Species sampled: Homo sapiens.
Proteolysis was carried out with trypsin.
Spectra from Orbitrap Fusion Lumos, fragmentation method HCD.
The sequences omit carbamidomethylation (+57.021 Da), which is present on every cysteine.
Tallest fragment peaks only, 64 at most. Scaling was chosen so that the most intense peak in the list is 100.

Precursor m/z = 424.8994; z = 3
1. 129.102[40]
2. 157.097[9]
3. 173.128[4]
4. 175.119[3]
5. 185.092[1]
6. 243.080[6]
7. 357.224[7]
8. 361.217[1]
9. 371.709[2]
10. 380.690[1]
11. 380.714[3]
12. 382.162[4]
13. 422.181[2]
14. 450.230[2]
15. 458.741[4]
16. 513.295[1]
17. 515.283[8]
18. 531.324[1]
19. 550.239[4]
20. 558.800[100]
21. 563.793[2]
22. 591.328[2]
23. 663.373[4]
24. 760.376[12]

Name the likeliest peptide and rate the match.
GVSLRPIGASCR
Confidence: very high, 99%

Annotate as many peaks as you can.
558.800: y10^2
129.102: a2
760.376: y7
157.097: b2
515.283: y9^2
357.224: internal SLR
458.741: y8^2
550.239: y5
175.119: y1
422.181: y3
450.230: y8-NH3^2
380.690: y7^2

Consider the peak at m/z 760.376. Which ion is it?
At m/z 760.376: y7, corresponding to the last 7 residues (PIGASCR), charge 1+.

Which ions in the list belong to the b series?
b2.

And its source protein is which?
Liver-expressed antimicrobial peptide 2 (LEAP2, Q969E1), residues 44 to 55.

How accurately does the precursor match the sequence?
theoretical_mz=424.8996; error=-0.4 ppm.